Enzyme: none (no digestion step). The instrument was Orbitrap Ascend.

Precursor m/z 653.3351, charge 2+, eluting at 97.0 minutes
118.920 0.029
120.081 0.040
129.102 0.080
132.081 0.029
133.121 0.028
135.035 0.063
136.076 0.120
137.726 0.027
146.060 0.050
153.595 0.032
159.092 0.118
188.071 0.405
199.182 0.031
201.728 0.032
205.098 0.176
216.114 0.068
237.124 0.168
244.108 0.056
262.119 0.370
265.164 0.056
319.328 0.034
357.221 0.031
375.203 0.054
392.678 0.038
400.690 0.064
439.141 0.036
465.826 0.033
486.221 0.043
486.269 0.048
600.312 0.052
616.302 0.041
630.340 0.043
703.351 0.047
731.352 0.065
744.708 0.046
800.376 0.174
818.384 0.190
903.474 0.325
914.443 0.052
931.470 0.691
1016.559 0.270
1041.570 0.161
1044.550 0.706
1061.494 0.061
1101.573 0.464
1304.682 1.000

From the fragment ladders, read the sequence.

The precursor m/z of 653.3351 at charge 2+ translates to a neutral mass of 1304.656 Da.

y fragments, read from the C-terminus, starting with one water and one proton (19.018):
y1 205.098: +186.080 = W
y2 262.119: +57.021 = G
y3 375.203: +113.084 = L/I
Between the last y ion and the whole peptide (MH+): 930.46 = an unassigned stretch

For the b series, read from the N-terminus and start from a proton (1.007):
b? 357.221: +356.214 = an unassigned stretch
b? 486.269: +129.048 = E
b? 600.312: +114.043 = N
b? 731.352: +131.040 = M
b? 818.384: +87.032 = S
b? 931.470: +113.086 = L/I
b? 1044.550: +113.080 = L/I
b? 1101.573: +57.023 = G
Whole peptide (MH+, less water) minus the last b ion: 186.08 = W

Together the steps give [356.214 Da]ENMSLLGW, with each open stretch written as its mass. Any L could be I.

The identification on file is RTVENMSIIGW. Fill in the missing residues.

The gap of 356.214 is RTV, calculated 356.217.
Calculated mass 1304.655 Da; observed 1304.656 Da.

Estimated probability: 99%
Fragment assignments: immonium W = 159.092; y(1) = 205.098; y(2)-H2O = 244.108; y(2) = 262.119; b(3) = 357.221; y(3) = 375.203; b(7)-H2O^2+ = 400.690; b(4) = 486.269; b(5) = 600.312; b(6) = 731.352; b(7)-H2O = 800.376; b(7) = 818.384; a(8) = 903.474; b(8)-NH3 = 914.443; b(8) = 931.470; a(9) = 1016.559; b(9) = 1044.550; b(10) = 1101.573